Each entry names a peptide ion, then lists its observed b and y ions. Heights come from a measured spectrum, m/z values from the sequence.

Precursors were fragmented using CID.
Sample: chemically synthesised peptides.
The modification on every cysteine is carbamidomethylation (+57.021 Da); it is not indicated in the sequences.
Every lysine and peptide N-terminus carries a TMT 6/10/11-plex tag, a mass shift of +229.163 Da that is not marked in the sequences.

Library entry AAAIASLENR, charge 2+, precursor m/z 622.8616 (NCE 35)
  1070.604|29 [b9]
  956.561|100 [b8]
  944.516|57 [y9]
  873.479|43 [y8]
  827.519|29 [b7]
  802.442|43 [y7]
  714.435|43 [b6]
  689.358|43 [y6]
  627.403|29 [b5]
  556.366|100 [b4]
  531.289|14 [y4]
  472.762|14 [y9++]
  443.282|71 [b3]
  401.725|43 [y7++]
  372.244|43 [b2]
  301.207|43 [b1]
  289.162|71 [y2]

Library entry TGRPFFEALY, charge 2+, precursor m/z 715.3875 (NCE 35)
  1248.694|3 [b9]
  1135.610|13 [b8]
  1099.557|5 [y9]
  1064.573|6 [b7]
  1042.536|2 [y8]
  935.530|2 [b6]
  886.435|4 [y7]
  788.462|2 [b5]
  642.313|3 [y5]
  641.393|4 [b4]
  624.851|100 [b9++]
  568.309|48 [b8++]
  550.282|3 [y9++]
  544.340|7 [b3]
  532.790|57 [b7++]
  495.245|2 [y4]
  468.269|5 [b6++]
  388.239|1 [b2]
  331.218|2 [b1]
  295.165|2 [y2]

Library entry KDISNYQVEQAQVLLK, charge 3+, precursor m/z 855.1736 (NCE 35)
  1863.001|2 [b12]
  1862.058|2 [y14]
  1734.943|2 [b11]
  1663.906|1 [b10]
  1547.899|1 [y11]
  1535.847|7 [b9]
  1406.804|9 [b8]
  1384.836|2 [y10]
  1307.736|9 [b7]
  1256.778|10 [y9]
  1179.677|6 [b6]
  1157.709|23 [y8]
  1094.623|79 [b15++]
  1038.080|59 [b14++]
  1028.667|19 [y7]
  1016.614|5 [b5]
  981.538|100 [b13++]
  932.004|79 [b12++]
  902.571|3 [b4]
  900.608|38 [y6]
  867.975|47 [b11++]
  832.456|66 [b10++]
  829.571|45 [y5]
  815.539|5 [b3]
  774.453|1 [y11++]
  768.427|52 [b9++]
  703.906|53 [b8++]
  702.455|22 [b2]
  701.512|51 [y4]
  654.372|84 [b7++]
  602.444|99 [y3]
  590.342|14 [b6++]
  587.428|2 [b1]
  579.358|1 [y8++]
  508.811|7 [b5++]
  489.360|55 [y2]
  451.789|2 [b4++]
  408.273|2 [b3++]
  376.276|44 [y1]
  351.731|11 [b2++]

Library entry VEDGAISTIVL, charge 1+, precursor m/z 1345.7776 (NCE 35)
  1214.683|67 [b10]
  1115.615|77 [b9]
  1017.546|2 [y10]
  1002.531|43 [b8]
  901.483|36 [b7]
  888.504|1 [y9]
  814.451|99 [b6]
  773.477|1 [y8]
  716.455|1 [y7]
  701.367|70 [b5]
  630.330|20 [b4]
  573.308|100 [b3]
  458.281|16 [b2]

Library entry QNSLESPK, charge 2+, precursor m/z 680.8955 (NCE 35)
  1003.562|43 [y7]
  985.515|9 [b7]
  889.519|39 [y6]
  888.462|51 [b6]
  802.487|46 [y5]
  801.430|100 [b5]
  689.403|16 [y4]
  560.361|76 [y3]
  559.304|36 [b3]
  502.285|4 [y7++]
  473.328|83 [y2]
  472.272|24 [b2]
  445.263|3 [y6++]
  401.747|1 [y5++]
  376.276|44 [y1]
  358.229|27 [b1]
  345.205|3 [y4++]

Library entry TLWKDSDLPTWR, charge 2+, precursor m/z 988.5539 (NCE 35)
  1801.989|5 [b11]
  1645.890|3 [y11]
  1615.910|1 [b10]
  1532.806|4 [y10]
  1417.809|10 [b8]
  1346.727|3 [y9]
  1304.725|92 [b7]
  1189.698|1 [b6]
  1102.666|40 [b5]
  901.498|6 [b11++]
  874.442|30 [y7]
  823.449|4 [y11++]
  808.458|1 [b10++]
  787.410|1 [y6]
  766.907|2 [y10++]
  757.935|1 [b9++]
  709.408|3 [b8++]
  673.867|1 [y9++]
  672.383|100 [y5]
  652.866|3 [b7++]
  630.381|2 [b3]
  559.299|8 [y4]
  444.302|2 [b2]
  331.218|1 [b1]

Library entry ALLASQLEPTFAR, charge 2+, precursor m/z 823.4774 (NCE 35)
  1471.836|5 [b12]
  1400.799|1 [b11]
  1345.747|21 [y12]
  1253.730|3 [b10]
  1232.663|33 [y11]
  1119.579|56 [y10]
  1055.630|92 [b8]
  1048.542|44 [y9]
  961.510|12 [y8]
  926.587|27 [b7]
  833.452|16 [y7]
  813.503|16 [b6]
  720.367|15 [y6]
  685.445|14 [b5]
  598.413|38 [b4]
  591.325|100 [y5]
  527.375|49 [b3]
  494.272|1 [y4]
  417.229|2 [y7++]
  414.291|37 [b2]
  393.224|2 [y3]
  301.207|21 [b1]

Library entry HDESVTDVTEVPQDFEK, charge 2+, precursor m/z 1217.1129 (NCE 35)
  1951.970|4 [y15]
  1822.927|3 [y14]
  1781.839|9 [b14]
  1735.895|1 [y13]
  1666.812|1 [b13]
  1636.827|8 [y12]
  1535.779|4 [y11]
  1441.701|52 [b11]
  1420.752|19 [y10]
  1342.632|24 [b10]
  1321.684|13 [y9]
  1112.542|16 [b8]
  1091.593|19 [y7]
  1013.474|42 [b7]
  992.525|100 [y6]
  898.447|4 [b6]
  895.472|1 [y5]
  797.399|8 [b5]
  769.880|5 [b12++]
  768.393|2 [y11++]
  767.414|6 [y4]
  698.331|5 [b4]
  652.387|25 [y3]
  611.299|7 [b3]
  505.318|3 [y2]
  482.256|10 [b2]
  376.276|5 [y1]
  367.229|2 [b1]